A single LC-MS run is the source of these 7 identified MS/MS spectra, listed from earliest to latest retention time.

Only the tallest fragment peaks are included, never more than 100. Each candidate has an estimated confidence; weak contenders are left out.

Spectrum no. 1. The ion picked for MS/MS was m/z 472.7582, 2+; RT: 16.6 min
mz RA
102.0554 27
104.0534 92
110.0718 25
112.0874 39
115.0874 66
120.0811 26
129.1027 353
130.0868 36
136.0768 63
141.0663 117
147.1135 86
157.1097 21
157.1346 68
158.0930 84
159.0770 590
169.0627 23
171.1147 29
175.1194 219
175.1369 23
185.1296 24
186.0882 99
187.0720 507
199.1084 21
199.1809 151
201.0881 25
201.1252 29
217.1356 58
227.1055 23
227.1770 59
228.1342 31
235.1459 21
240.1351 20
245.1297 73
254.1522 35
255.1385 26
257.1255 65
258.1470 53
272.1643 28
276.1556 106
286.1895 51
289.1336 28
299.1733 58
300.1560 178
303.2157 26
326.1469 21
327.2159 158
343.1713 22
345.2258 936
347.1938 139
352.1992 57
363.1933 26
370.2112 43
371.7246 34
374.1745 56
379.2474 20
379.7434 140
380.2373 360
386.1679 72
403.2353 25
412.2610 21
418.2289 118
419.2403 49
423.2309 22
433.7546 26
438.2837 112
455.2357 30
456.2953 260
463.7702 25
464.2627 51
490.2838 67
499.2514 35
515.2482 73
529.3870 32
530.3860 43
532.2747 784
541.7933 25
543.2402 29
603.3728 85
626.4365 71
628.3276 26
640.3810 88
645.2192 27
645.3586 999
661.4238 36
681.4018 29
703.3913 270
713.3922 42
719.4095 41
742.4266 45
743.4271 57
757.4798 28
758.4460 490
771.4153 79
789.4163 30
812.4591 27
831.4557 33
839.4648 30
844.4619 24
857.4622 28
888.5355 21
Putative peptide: DALINAAEK
Probability correct: 0.99
Modifications: none | Theoretical neutral mass: 943.4975 Da
Fragment matches:
147.11,y1 +K
276.16,y2 +E
347.19,y3 +A
418.23,y4 +A
532.27,y5 +N
645.36,y6 +I
758.45,y7 +L
187.07,b2 +DA
300.16,b3 +L
129.10,y1-H2O
130.09,y1-NH3
258.15,y2-H2O
515.25,y5-NH3
628.33,y6-NH3
812.46,y8-NH3
169.06,b2-H2O
159.08,a2
272.16,a3
157.13,AL-CO internal
158.09,NA-CO internal
185.13,AL internal
186.09,NA internal
199.18,LI-CO internal
201.09,AE internal
227.18,LI internal
228.13,IN internal
257.13,NAA internal
299.17,INA internal
370.21,INAA internal
386.17,NAAE internal
102.06,imm. E

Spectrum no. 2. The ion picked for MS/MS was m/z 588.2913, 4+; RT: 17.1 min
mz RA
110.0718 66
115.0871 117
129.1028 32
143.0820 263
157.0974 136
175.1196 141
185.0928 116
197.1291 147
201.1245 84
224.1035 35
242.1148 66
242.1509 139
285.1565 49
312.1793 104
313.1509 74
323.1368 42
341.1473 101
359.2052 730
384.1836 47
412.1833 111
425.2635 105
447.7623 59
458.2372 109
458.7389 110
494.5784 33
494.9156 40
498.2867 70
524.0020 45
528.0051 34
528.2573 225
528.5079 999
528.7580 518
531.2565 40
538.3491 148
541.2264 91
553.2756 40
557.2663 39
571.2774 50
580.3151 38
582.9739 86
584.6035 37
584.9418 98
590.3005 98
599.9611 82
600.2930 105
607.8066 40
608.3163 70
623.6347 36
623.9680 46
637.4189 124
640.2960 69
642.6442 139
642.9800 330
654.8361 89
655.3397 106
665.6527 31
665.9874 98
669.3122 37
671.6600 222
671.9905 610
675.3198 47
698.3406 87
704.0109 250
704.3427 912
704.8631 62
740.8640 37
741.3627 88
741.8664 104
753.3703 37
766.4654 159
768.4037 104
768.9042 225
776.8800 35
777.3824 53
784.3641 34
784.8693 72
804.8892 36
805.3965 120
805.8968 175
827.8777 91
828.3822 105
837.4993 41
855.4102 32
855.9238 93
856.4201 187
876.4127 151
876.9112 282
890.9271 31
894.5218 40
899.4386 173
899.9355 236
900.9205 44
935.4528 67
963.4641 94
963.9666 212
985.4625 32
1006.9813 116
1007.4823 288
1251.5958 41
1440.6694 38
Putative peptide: AAVPSGASTGAHEAVELRDGDPSR
Probability correct: 0.90
Modifications: none | Theoretical neutral mass: 2349.1309 Da
Fragment matches:
175.12,y1 +R
359.21,y3 +PS
531.26,y5 +GD
458.24,y8^2 +LRD
607.81,y11^2 +AVE
740.86,y13^2 +HE
804.89,y15^2 +GA
855.41,y16^2 +T
528.01,y21^4
143.08,b2 +AA
242.15,b3 +V
115.09,a2
110.07,imm. H
458.74,y8^2 iso1

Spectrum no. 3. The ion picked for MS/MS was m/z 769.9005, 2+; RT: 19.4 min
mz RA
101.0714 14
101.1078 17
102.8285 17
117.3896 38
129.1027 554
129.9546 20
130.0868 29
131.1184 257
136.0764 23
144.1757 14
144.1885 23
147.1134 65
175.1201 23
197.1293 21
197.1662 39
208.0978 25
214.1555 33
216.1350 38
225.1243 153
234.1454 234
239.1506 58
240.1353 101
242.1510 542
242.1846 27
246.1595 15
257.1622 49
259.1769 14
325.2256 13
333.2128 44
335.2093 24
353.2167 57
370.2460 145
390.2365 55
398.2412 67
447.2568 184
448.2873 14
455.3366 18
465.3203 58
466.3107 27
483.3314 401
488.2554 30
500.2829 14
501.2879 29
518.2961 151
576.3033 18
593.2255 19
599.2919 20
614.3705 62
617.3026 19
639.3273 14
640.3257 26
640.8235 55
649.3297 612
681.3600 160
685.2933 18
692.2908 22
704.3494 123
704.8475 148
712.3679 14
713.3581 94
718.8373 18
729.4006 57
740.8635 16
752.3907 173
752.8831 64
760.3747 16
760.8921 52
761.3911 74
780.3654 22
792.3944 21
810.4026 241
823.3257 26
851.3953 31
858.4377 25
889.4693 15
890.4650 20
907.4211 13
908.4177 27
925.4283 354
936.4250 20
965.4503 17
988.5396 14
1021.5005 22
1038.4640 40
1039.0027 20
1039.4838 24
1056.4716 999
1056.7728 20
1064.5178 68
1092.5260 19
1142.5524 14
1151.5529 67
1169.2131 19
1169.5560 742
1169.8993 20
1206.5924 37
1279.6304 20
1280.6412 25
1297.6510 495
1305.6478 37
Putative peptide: LQKIMDEYAGGVSK
Probability correct: 0.99
Modifications: none | Theoretical neutral mass: 1537.7810 Da
Fragment matches:
147.11,y1 +K
234.15,y2 +S
333.21,y3 +V
390.24,y4 +G
447.26,y5 +G
518.30,y6 +A
681.36,y7 +Y
810.40,y8 +E
925.43,y9 +D
1056.47,y10 +M
1169.56,y11 +I
1297.65,y12 +K
649.33,y12^2
713.36,y13^2 +Q
242.15,b2 +LQ
370.25,b3 +K
483.33,b4 +I
614.37,b5 +M
729.40,b6 +D
858.44,b7 +E
1021.50,b8 +Y
1206.59,b11 +AGG
1305.65,b12 +V
129.10,y1-H2O
130.09,y1-NH3
216.14,y2-H2O
500.28,y6-H2O
792.39,y8-H2O
907.42,y9-H2O
1038.46,y10-H2O
1151.55,y11-H2O
1279.63,y12-H2O
640.33,y12-H2O^2
704.35,y13-H2O^2
704.85,y13-NH3^2
225.12,b2-NH3
353.22,b3-NH3
465.32,b4-H2O
712.37,b6-NH3
214.16,a2
455.34,a4
760.89,parent-H2O^2
761.39,parent-NH3^2
257.16,QK internal
488.26,KIMD internal
501.29,QKIM internal
101.07,imm. Q
101.11,imm. K
136.08,imm. Y
1280.64,y12-H2O iso1

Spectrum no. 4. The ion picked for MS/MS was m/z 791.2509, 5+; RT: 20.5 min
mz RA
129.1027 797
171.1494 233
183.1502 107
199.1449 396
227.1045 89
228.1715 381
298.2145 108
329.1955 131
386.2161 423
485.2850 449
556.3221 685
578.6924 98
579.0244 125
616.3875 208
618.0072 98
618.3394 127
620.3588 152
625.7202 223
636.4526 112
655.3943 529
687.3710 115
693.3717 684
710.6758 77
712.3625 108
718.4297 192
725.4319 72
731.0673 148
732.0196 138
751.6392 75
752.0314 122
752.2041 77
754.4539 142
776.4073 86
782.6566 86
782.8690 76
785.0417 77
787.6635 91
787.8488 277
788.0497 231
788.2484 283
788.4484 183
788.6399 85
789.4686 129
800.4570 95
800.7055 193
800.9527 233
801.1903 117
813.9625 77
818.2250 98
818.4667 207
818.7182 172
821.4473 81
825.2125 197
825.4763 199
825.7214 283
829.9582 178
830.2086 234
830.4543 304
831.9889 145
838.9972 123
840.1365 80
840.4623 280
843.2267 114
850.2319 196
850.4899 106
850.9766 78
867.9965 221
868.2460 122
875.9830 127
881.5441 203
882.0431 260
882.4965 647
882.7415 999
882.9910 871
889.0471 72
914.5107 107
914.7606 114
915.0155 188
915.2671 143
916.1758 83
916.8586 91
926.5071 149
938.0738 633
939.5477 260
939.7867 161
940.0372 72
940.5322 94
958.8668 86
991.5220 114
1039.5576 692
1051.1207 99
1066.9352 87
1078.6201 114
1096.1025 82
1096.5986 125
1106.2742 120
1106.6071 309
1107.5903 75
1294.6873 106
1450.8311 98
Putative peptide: VVVKPLPSEEKTKGGIVLPETAKEKPQEGEVVAVGPGR
Probability correct: 0.99
Modifications: none | Theoretical neutral mass: 3951.2045 Da
Fragment matches:
329.20,y3 +PGR
386.22,y4 +G
485.29,y5 +V
556.32,y6 +A
655.39,y7 +V
754.45,y8 +V
940.53,y10 +GE
1294.69,y13 +PQE
776.41,y15^2 +EK
840.46,y16^2 +K
875.98,y17^2 +A
926.51,y18^2 +T
618.01,y18^3
1039.56,y20^2 +PE
693.37,y20^3
1096.10,y21^2 +L
731.07,y21^3
882.50,y26^3
916.18,y27^3 +T
958.87,y28^3 +K
1106.27,y32^3
199.14,b2 +VV
298.21,b3 +V
636.45,b6 +KPL
1078.62,b10
718.43,b13^2 +KTK
831.99,b16^2 +GGI
881.54,b17^2 +V
938.07,b18^2 +L
625.72,b18^3
1051.12,b20^2 +PE
1066.94,b30^3
171.15,a2
787.66,parent-H2O^5
787.85,parent-NH3^5
227.10,PE internal
228.17,VK internal
618.34,y18^3 iso1
788.05,parent-NH3^5 iso1
788.25,parent-NH3^5 iso2
788.45,parent-NH3^5 iso3
882.04,b17^2 iso1
1096.60,y21^2 iso1
1106.61,y32^3 iso1

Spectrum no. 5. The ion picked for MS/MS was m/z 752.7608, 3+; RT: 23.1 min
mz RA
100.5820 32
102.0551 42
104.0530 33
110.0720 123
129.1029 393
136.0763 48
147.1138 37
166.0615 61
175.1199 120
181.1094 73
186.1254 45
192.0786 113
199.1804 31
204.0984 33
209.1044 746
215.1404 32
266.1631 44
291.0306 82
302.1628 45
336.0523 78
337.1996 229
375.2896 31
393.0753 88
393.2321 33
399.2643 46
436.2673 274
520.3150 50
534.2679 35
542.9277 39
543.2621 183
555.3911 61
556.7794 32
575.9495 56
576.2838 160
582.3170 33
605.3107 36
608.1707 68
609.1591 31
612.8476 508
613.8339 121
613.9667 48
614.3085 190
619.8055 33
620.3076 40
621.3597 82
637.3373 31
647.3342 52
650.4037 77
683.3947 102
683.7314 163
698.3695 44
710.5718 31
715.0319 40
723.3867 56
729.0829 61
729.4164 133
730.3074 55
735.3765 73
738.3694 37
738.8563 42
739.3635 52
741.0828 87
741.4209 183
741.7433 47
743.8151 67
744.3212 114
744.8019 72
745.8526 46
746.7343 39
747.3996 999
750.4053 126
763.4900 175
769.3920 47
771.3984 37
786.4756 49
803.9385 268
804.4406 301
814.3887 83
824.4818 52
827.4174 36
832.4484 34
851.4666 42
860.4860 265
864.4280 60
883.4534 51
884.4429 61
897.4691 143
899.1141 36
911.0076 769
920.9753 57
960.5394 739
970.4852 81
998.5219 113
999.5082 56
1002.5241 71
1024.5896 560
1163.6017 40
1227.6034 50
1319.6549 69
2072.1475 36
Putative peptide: AHKVTLIPGDGVGPEIAQAARR
Probability correct: 0.90
Modifications: none | Theoretical neutral mass: 2255.2498 Da
Fragment matches:
175.12,y1 +R
612.85,y12^2
747.40,y15^2 +PGD
803.94,y16^2 +I
860.49,y17^2 +L
911.01,y18^2 +T
960.54,y19^2 +V
1024.59,y20^2 +K
683.39,y20^3
729.08,y21^3 +H
209.10,b2 +AH
337.20,b3 +K
436.27,b4 +V
650.40,b6 +TL
763.49,b7 +I
181.11,a2
215.14,TL internal
266.16,HK internal
102.06,imm. E
110.07,imm. H
683.73,y20^3 iso1
729.42,y21^3 iso1
804.44,y16^2 iso1

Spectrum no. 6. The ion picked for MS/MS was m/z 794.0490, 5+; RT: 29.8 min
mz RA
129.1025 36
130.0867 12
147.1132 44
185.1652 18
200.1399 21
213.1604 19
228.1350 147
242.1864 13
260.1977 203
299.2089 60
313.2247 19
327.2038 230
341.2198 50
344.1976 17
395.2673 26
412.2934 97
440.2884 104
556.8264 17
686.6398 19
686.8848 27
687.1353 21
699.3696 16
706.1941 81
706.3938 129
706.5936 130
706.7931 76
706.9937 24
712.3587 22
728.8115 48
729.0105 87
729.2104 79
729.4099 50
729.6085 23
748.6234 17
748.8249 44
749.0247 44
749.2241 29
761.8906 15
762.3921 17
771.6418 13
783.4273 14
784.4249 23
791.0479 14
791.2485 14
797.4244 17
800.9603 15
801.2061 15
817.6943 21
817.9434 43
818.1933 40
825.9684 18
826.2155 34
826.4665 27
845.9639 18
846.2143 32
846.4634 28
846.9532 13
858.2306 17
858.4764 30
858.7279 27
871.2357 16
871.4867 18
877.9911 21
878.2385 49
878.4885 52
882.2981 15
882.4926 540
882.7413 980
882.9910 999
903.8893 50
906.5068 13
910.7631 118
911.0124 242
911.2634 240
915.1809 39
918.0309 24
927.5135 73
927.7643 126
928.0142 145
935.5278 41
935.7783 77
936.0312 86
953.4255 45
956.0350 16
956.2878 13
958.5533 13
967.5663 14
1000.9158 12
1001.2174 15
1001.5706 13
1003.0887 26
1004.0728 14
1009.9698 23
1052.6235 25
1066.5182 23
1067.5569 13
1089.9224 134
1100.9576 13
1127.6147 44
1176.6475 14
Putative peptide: GGIVLPETAKEKPQEGEVVAVGPGRLLENGTRVPIDLK
Probability correct: 0.90
Modifications: none | Theoretical neutral mass: 3965.1950 Da
Fragment matches:
147.11,y1 +K
260.20,y2 +L
556.83,y10^2
918.03,y17^2
967.57,y18^2 +V
1003.09,y19^2 +A
1052.62,y20^2 +V
915.18,y26^3
1100.96,y31^3
748.62,y35^5
228.14,b3 +GGI
327.20,b4 +V
440.29,b5 +L
817.94,b16^2
871.49,b26^3
129.10,y1-H2O
130.09,y1-NH3
242.19,y2-H2O
958.55,y18-H2O^2
200.14,a3
299.21,a4
412.29,a5
748.82,y35^5 iso1
749.02,y35^5 iso2
749.22,y35^5 iso3

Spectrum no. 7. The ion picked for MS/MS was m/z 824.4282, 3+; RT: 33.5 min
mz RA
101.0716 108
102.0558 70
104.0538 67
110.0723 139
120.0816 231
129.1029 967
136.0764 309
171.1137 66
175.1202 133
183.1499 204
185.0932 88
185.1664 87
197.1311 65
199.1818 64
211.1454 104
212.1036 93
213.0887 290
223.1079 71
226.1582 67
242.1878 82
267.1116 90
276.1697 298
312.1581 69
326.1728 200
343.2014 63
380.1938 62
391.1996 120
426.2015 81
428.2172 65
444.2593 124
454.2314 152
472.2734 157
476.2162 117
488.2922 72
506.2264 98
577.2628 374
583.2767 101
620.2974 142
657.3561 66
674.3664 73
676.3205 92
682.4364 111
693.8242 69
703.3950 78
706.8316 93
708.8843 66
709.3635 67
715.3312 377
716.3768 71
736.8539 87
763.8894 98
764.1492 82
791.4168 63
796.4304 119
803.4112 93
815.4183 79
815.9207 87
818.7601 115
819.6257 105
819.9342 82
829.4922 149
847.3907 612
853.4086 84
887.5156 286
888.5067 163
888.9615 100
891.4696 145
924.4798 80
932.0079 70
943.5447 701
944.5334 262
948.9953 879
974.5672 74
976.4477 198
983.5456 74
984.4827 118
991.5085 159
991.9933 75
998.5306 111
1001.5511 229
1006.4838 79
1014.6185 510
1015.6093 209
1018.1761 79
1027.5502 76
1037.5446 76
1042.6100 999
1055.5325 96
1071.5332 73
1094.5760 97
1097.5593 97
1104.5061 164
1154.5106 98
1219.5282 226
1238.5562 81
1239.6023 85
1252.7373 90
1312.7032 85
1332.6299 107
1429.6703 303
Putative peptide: VLVRVDFNVPLDQEGNVADDTR
Probability correct: 0.99
Modifications: none | Theoretical neutral mass: 2470.2452 Da
Fragment matches:
175.12,y1 +R
276.17,y2 +T
391.20,y3 +D
506.23,y4 +D
577.26,y5 +A
676.32,y6 +V
847.39,y8 +GN
976.45,y9 +E
1104.51,y10 +Q
1219.53,y11 +D
1332.63,y12 +L
1429.67,y13 +P
715.33,y13^2
682.44,b6
829.49,b7 +F
943.54,b8 +N
472.27,b8^2
1042.61,b9 +V
1252.74,b11 +PL
983.55,b18^2
706.83,y13-NH3^2
1071.53,y19-H2O^2
226.16,b4-NH3^2
185.17,a2
1014.62,a9
818.76,parent-NH3^3
326.17,PLD internal
454.23,PLDQ internal
476.22,VDFN internal
583.28,PLDQE internal
101.07,imm. Q
102.06,imm. E
120.08,imm. F

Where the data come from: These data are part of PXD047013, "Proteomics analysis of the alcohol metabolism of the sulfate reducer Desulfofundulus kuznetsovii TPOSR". Source species: Desulfofundulus sp. TPOSR. Sample details: strain: TPOSR (DSM 110707); genome: GCF_011393055.1; material: cells; treatment: lactate (20 mM) as electron donor; time: mid-exponential phase. Digestion of the proteins employed trypsin. Run on Orbitrap Exploris 480, fragmented with HCD.